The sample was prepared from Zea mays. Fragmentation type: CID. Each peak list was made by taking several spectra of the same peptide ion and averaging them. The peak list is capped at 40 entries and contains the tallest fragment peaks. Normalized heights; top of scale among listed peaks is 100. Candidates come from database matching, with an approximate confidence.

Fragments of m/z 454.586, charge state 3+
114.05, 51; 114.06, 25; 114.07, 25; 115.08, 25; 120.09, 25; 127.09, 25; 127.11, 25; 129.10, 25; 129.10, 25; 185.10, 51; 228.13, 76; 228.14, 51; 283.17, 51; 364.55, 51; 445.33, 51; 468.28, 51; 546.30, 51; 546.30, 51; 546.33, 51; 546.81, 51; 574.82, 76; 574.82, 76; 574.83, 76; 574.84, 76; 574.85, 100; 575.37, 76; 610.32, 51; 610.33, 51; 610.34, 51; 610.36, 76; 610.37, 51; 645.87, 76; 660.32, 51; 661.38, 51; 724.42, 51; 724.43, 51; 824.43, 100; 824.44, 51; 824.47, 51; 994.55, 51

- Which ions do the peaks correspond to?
  445.33,y4
661.38,y6
824.44,y7
994.55,y9
546.30,y10²⁺
574.82,y11²⁺
610.34,y12²⁺
645.87,y13²⁺
129.10,y1-H2O
115.08,a2
546.81,y10²⁺ iso1

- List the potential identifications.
  * AAAGPGLYSEIGKK, 0.99

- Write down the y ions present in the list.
  y4, y6, y7, y9, y10, y11, y12 and y13.

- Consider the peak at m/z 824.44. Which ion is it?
  For m/z 824.44, the assignment is y7: the last 7 residues (YSEIGKK), charge 1+.